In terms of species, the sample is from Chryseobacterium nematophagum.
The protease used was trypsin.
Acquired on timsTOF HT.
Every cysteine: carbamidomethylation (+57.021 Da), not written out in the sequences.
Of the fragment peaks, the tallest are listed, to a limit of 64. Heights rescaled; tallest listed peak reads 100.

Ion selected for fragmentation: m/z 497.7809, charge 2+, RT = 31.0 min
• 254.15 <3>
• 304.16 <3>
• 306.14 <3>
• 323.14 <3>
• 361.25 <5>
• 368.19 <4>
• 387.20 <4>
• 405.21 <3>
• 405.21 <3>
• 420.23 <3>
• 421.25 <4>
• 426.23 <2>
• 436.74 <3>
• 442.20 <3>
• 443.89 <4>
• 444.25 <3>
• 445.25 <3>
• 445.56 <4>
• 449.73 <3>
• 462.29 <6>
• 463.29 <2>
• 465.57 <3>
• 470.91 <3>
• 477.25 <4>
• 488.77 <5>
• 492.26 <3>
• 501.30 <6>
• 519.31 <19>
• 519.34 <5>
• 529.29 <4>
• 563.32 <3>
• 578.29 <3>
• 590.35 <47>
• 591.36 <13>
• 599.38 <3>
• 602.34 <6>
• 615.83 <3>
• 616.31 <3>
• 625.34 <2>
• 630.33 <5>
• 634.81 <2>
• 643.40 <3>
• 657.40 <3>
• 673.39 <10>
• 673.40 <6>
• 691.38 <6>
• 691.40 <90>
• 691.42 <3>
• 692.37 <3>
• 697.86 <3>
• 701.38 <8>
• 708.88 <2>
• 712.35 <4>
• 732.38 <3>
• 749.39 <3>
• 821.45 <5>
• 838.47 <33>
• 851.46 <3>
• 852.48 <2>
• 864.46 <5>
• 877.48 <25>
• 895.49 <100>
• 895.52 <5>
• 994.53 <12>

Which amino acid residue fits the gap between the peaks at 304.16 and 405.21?
The residue matching the gap of 101.05 is threonine (T), residue mass 101.05.

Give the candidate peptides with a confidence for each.
VGFTAGTLTK, near certain

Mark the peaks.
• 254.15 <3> [none]
• 304.16 <3> [b3]
• 306.14 <3> [none]
• 323.14 <3> [none]
• 361.25 <5> [y3]
• 368.19 <4> [none]
• 387.20 <4> [b4-H2O]
• 405.21 <3> [none]
• 405.21 <3> [b4]
• 420.23 <3> [none]
• 421.25 <4> [none]
• 426.23 <2> [none]
• 436.74 <3> [none]
• 442.20 <3> [none]
• 443.89 <4> [none]
• 444.25 <3> [none]
• 445.25 <3> [none]
• 445.56 <4> [none]
• 449.73 <3> [none]
• 462.29 <6> [y4]
• 463.29 <2> [none]
• 465.57 <3> [none]
• 470.91 <3> [none]
• 477.25 <4> [none]
• 488.77 <5> [precursor-H2O^2]
• 492.26 <3> [none]
• 501.30 <6> [y5-H2O]
• 519.31 <19> [y5]
• 519.34 <5> [none]
• 529.29 <4> [none]
• 563.32 <3> [none]
• 578.29 <3> [none]
• 590.35 <47> [y6]
• 591.36 <13> [none]
• 599.38 <3> [none]
• 602.34 <6> [none]
• 615.83 <3> [none]
• 616.31 <3> [b7-H2O]
• 625.34 <2> [none]
• 630.33 <5> [none]
• 634.81 <2> [none]
• 643.40 <3> [none]
• 657.40 <3> [none]
• 673.39 <10> [y7-H2O]
• 673.40 <6> [none]
• 691.38 <6> [none]
• 691.40 <90> [y7]
• 691.42 <3> [none]
• 692.37 <3> [none]
• 697.86 <3> [none]
• 701.38 <8> [none]
• 708.88 <2> [none]
• 712.35 <4> [none]
• 732.38 <3> [none]
• 749.39 <3> [none]
• 821.45 <5> [y8-NH3]
• 838.47 <33> [y8]
• 851.46 <3> [none]
• 852.48 <2> [none]
• 864.46 <5> [none]
• 877.48 <25> [y9-H2O]
• 895.49 <100> [y9]
• 895.52 <5> [none]
• 994.53 <12> [none]

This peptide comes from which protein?
Uncharacterized protein (D1631_16505, A0A3M7TJF5), residues 175 to 184.

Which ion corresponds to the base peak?
The peak at m/z 895.49 is the ion y9, which here means the last 9 residues (GFTAGTLTK), charge 1+.

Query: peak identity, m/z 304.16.
The peak at m/z 304.16 is b3: the first 3 residues (VGF), charge 1+.

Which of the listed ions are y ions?
y3, y4, y5, y6, y7, y8 and y9.